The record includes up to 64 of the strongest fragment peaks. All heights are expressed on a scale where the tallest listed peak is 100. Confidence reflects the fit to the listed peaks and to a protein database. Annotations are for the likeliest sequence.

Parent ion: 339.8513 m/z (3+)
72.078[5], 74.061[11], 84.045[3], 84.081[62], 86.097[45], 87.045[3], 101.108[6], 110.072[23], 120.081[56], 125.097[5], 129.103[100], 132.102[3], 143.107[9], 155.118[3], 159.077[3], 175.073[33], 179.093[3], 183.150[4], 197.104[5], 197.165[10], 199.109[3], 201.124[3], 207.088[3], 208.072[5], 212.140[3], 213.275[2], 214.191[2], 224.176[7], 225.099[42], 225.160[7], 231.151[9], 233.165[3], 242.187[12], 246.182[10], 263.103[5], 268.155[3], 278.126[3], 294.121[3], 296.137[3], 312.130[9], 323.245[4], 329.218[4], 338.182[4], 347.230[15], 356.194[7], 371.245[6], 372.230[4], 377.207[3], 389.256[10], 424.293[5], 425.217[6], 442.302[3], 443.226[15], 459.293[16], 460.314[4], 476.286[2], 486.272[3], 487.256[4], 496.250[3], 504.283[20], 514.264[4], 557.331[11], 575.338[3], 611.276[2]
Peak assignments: 84.081 immonium K-NH3 | 86.097 immonium L/I | 101.108 a1 | 110.072 immonium H | 120.081 immonium F | 132.102 y1 | 201.124 y2-H2O | 214.191 a2 | 224.176 b2-H2O | 225.160 b2-NH3 | 242.187 b2 | 278.126 internal ASH-H2O | 294.121 internal SHS-H2O | 296.137 internal ASH | 312.130 internal SHS | 338.182 y3-H2O | 356.194 y3 | 371.245 b3-H2O | 372.230 b3-NH3 | 389.256 b3 | 425.217 y4-H2O | 443.226 y4 | 476.286 a4 | 486.272 b4-H2O | 487.256 b4-NH3 | 496.250 y5-H2O | 504.283 b4 | 514.264 y5 | 611.276 y6-H2O
Sequences that fit:
1. KLFDASHSL 0.99
Elemental formula: C46H72N12O14; Precursor mass error: +2.9 ppm; Explained intensity: 49%; Bonds covered: 6 of 8; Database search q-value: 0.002; Protein: Bromodomain adjacent to zinc finger domain protein 2B (BAZ2B, Q9UIF8); Organism: Homo sapiens

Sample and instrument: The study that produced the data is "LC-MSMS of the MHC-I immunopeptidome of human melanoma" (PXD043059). Organism(s): Homo sapiens. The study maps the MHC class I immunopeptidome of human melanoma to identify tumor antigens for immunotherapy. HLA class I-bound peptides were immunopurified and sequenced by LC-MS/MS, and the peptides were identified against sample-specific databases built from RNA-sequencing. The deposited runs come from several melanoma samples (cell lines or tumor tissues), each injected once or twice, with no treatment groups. Which protease was used? None; the peptides were measured undigested. The experiment used orbitrap as its mass spectrometer.